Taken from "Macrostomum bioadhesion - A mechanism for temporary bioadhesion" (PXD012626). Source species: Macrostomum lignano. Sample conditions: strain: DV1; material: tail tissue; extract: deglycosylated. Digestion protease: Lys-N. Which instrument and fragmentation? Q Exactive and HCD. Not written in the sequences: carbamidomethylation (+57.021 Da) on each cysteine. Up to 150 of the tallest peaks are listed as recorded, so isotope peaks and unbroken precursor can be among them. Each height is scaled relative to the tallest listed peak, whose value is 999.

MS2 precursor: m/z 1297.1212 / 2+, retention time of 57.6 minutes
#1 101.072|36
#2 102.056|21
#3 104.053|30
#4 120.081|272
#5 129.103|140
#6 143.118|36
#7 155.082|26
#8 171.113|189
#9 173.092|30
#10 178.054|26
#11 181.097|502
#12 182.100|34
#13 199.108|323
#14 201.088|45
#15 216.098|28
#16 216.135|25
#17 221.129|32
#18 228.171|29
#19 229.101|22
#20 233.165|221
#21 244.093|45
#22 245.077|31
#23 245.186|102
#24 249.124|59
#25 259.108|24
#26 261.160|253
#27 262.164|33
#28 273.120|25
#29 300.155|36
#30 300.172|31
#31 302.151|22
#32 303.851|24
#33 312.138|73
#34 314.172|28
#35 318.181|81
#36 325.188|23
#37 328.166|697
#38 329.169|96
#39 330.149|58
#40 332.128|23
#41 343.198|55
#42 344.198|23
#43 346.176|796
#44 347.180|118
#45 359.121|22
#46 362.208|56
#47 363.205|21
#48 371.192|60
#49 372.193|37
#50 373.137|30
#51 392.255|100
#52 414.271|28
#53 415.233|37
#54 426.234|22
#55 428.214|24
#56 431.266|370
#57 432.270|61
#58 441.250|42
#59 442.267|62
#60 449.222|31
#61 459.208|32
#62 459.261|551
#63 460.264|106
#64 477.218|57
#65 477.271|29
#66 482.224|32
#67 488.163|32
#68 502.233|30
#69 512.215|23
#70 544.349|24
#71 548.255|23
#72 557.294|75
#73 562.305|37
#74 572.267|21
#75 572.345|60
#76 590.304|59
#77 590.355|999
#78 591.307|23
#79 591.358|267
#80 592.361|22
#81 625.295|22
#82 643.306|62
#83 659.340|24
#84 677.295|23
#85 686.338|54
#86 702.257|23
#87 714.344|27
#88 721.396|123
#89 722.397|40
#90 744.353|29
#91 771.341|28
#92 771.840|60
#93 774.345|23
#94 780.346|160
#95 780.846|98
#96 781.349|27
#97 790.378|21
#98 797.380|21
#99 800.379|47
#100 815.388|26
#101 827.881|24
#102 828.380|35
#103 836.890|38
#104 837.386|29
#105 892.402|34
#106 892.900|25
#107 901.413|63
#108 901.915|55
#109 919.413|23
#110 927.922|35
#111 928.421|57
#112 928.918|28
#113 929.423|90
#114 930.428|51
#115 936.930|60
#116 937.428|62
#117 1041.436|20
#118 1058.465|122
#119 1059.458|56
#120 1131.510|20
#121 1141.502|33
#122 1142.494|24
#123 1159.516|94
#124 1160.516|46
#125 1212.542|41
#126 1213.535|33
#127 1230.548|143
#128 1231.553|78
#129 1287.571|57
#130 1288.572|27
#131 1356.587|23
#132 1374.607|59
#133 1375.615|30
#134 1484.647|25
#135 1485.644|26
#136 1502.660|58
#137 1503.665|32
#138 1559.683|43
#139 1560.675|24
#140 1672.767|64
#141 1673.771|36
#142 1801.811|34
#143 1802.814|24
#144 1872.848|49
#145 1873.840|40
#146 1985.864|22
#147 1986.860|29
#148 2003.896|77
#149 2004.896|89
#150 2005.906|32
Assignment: KVDVDENEETAGSQGIEAMPTFLL
Assignment confidence: 99%
Molecular formula: C111H177N27O42S
Calculated monoisotopic mass: 2592.2265 Da
Intensity explained: 69%
Cleavages seen: 20 of 23
Order not shown by the fragments: K1-V2, P20-T21
Marked peaks:
590.355	y5
346.176	int. PTF
328.166	int. PTF-H2O
459.261	int. PTFL
120.081	imm F
591.358	y5 isotope
780.346	b15²⁺
1230.548	b11
721.396	y6
1058.465	b9
347.180	int. PTF isotope
460.264	int. PTFL isotope
245.186	y2
392.255	y3
780.846	b15²⁺ isotope
329.169	int. PTF-H2O isotope
1159.516	b10
929.423	b8
2004.896	b19 isotope
1231.553	b11 isotope
2003.896	b19
557.294	b5
312.138	int. MPT-H2O
1672.767	b16
901.413	b17²⁺
937.428	b18²⁺ isotope
442.267	b4
936.930	b18²⁺
371.192	int. GIEA
572.345	y5-H2O
771.840	b15-NH3²⁺
1374.607	b13
1502.660	b14
330.149	int. MPT
477.218	int. MPTF
928.421	b18-NH3²⁺
1287.571	b12
362.208	int. TFL
343.198	b3
901.915	b17²⁺ isotope
686.338	b6
930.428	b8 isotope
1872.848	b18
800.379	b7
1160.516	b10 isotope
1559.683	b15
1212.542	b11-H2O
722.397	y6 isotope
1873.840	b18 isotope
836.890	b16²⁺
300.155	int. GIE
101.072	imm Q
1673.771	b16 isotope
828.380	b16-NH3²⁺
927.922	b18-H2O²⁺
1801.811	b17
892.402	b17-H2O²⁺
1141.502	b10-H2O
1213.535	b11-H2O isotope
2005.906	b19 2nd isotope
488.163	int. DENE
1503.665	b14 isotope
373.137	int. ENE
104.053	imm M
1375.615	b13 isotope
228.171	b2
837.386	b16²⁺ isotope
1986.860	b19-H2O isotope
928.918	b18-NH3²⁺ isotope
414.271	a4
771.341	b15-H2O²⁺
216.098	int. AGS
314.172	int. VDV
1288.572	b12 isotope
781.349	b15²⁺ 2nd isotope
1485.644	b14-NH3
273.120	int. GSQ
892.900	b17-H2O²⁺ isotope
1484.647	b14-H2O
1560.675	b15 isotope
428.214	int. QGIE
1802.814	b17 isotope
827.881	b16-H2O²⁺
325.188	b3-H2O
344.198	int. TFL-H2O
332.128	int. EAM
1356.587	b13-H2O
592.361	y5 2nd isotope
359.121	int. DEN
1985.864	b19-H2O
102.056	imm E
1041.436	b9-NH3